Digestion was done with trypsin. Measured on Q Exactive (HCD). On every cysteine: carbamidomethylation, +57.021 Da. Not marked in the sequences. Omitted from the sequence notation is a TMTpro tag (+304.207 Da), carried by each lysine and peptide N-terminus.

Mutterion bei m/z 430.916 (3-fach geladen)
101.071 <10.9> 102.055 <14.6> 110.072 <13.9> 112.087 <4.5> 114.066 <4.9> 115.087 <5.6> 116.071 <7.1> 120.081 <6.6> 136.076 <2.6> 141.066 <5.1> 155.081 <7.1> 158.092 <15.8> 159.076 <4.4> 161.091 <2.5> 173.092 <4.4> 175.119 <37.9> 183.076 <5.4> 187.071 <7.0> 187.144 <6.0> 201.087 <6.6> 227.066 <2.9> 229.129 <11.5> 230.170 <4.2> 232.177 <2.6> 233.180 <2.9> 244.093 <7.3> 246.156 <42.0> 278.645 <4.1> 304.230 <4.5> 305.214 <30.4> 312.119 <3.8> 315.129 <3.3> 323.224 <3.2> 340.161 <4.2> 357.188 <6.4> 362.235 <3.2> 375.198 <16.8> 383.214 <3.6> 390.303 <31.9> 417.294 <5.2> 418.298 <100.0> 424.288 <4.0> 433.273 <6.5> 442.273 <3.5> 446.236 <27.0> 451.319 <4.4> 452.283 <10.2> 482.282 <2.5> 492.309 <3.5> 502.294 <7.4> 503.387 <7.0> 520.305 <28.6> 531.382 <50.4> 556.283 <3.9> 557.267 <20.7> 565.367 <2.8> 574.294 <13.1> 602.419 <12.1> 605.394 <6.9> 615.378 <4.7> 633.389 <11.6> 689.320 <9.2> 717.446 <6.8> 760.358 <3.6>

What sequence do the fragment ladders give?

The precursor has m/z 430.916 and charge 3+, which gives a neutral mass of 1289.726 Da.

y ions, from the C-terminus, starting at water plus a proton (19.018):
y1 175.119: +156.101 = R
y2 246.156: +71.037 = A
y3 375.198: +129.042 = E
y4 446.236: +71.038 = A
y5 574.294: +128.058 = Q
y6 689.320: +115.026 = D
y7 760.358: +71.038 = A
Gap from the last y ion to MH+: 530.38 = maybe L/I + L/I, after taking off the terminal +304.21

Here is the b series, read from the N-terminus and starting from a proton (1.007):
b1 418.298: +417.291 = L/I with the terminal +304.21
b2 531.382: +113.084 = L/I
b3 602.419: +71.037 = A
b4 717.446: +115.027 = D

Assigned peptide LLADQAEAR, theoretical mass 1289.726 Da. Note that the steps do not separate L from I.

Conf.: 0.99
Peak labels: Q immonium at 101.071, E immonium at 102.055, R-NH3 immonium at 112.087, y1-NH3 at 158.092, int(AD-CO) at 159.076, int(AE-CO) at 173.092, y1 at 175.119, int(AE-H2O) at 183.076, int(AD) at 187.071, int(AE) at 201.087, y2-NH3 at 229.129, int(DQ) at 244.093, y2 at 246.156, y5-H2O^2 at 278.645, intact tag at 305.214, int(ADQ) at 315.129, y3-H2O at 357.188, y3 at 375.198, a1 at 390.303, b1 at 418.298, y4 at 446.236, a2 at 503.387, b2 at 531.382, y5-H2O at 556.283, y5-NH3 at 557.267, y5 at 574.294, b3 at 602.419, y6 at 689.320, b4 at 717.446, y7 at 760.358